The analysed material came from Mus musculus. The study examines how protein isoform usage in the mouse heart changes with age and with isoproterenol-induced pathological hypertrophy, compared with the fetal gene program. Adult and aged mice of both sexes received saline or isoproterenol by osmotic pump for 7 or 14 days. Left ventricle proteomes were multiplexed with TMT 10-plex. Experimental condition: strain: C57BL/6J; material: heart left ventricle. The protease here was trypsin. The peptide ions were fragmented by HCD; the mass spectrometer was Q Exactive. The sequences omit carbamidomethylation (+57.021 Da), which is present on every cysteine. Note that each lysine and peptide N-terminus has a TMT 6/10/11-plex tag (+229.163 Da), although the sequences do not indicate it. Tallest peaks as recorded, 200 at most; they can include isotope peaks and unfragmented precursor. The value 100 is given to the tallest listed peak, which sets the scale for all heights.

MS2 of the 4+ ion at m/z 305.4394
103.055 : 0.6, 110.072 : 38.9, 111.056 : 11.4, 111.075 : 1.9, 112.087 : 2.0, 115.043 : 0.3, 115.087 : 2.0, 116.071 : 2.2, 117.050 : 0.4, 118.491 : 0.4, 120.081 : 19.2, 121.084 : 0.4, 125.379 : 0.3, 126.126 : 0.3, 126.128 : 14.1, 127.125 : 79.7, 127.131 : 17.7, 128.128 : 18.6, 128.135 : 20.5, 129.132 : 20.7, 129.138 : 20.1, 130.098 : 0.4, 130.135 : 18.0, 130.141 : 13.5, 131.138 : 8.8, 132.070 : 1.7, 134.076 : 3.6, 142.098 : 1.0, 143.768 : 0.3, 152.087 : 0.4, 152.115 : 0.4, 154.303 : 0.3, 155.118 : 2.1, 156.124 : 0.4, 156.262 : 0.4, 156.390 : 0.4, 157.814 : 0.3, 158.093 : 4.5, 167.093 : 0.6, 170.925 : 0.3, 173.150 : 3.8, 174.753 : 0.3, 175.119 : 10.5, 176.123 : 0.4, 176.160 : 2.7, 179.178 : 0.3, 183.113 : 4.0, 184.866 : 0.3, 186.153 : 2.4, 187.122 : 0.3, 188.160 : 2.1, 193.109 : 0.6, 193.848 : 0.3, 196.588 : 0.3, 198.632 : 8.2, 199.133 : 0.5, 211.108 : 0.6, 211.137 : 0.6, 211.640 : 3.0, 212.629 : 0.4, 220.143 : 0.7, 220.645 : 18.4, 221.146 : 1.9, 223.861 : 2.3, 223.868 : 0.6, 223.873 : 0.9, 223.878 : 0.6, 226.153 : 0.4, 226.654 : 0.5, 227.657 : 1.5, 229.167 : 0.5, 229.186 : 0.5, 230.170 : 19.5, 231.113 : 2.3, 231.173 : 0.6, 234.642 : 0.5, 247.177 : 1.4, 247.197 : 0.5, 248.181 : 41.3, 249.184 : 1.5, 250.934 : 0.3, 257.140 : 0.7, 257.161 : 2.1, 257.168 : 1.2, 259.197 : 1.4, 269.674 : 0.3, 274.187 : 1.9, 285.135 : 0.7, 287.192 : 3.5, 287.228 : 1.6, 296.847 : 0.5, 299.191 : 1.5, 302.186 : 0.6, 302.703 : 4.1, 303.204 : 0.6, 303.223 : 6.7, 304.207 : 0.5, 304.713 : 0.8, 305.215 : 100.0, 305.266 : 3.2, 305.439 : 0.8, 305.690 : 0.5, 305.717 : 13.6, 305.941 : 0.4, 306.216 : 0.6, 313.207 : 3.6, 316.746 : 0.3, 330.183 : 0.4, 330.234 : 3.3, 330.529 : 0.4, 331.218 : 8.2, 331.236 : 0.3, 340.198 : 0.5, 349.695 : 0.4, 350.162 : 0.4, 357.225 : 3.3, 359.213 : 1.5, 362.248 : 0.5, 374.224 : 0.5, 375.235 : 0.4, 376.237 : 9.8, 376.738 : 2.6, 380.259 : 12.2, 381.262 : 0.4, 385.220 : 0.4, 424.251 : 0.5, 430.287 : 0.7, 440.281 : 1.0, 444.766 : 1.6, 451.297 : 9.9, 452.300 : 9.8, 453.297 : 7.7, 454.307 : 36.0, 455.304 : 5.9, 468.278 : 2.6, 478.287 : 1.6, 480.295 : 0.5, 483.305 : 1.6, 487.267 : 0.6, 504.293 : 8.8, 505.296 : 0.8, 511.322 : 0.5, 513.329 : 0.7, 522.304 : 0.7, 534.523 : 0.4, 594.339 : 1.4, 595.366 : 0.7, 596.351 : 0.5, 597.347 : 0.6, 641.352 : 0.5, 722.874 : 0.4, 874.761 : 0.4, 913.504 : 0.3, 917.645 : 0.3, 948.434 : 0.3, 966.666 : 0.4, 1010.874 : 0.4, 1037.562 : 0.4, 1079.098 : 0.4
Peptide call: THLVAHRR (uncertain); else TGLWRSLR selected as M+1 (outside chance)
Fragment ions (top candidate): imm. H (110.072) | imm. H isotope (111.075) | imm. R-NH3 (112.087) | reporter ion (126.126) | reporter ion (126.128) | reporter ion (127.125) | reporter ion (127.131) | reporter ion (128.128) | reporter ion (128.135) | reporter ion (129.132) | reporter ion (129.138) | reporter ion (130.135) | reporter ion (130.141) | reporter ion (131.138) | y1-NH3 (158.093) | y1 (175.119) | y1 isotope (176.123) | whole tag (230.170) | whole tag isotope (231.173) | b2^2+ (234.642) | b6^3+ (296.847) | a1 (303.223) | precursor^4+ (305.439) | precursor^4+ isotope (305.690) | precursor^4+ 2nd isotope (305.941) | y2-H2O (313.207) | b1 (331.218) | b5^2+ (376.237) | b5^2+ isotope (376.738) | a2 (440.281) | b6^2+ (444.766) | b2 (468.278)